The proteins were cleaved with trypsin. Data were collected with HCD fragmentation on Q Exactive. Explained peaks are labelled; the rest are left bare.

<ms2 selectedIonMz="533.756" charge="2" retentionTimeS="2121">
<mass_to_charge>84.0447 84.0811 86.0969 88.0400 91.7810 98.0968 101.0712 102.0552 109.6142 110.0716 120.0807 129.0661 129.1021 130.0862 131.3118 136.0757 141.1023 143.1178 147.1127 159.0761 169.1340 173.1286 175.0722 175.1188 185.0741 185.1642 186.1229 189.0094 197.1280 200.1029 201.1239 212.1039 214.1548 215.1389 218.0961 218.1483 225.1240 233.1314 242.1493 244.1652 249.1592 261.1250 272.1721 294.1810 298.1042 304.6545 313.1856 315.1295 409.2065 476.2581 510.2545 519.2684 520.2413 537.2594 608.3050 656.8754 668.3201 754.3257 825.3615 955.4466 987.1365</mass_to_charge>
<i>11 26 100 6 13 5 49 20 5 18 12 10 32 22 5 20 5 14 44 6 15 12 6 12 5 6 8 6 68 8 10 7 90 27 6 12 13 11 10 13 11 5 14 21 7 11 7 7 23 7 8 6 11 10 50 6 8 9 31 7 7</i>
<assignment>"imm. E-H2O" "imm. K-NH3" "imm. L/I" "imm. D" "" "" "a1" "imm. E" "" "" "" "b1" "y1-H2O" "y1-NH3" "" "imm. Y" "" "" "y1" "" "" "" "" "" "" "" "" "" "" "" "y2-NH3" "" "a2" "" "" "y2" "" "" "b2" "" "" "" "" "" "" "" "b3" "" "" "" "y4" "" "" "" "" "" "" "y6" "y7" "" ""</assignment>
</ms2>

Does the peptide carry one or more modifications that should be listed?
Yes. What should be reported: carbamidomethylation on the N-terminus.

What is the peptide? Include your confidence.
[+57.0215]-ALADEYEAK [0.85]

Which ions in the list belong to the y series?
y1, y2, y4, y6 and y7.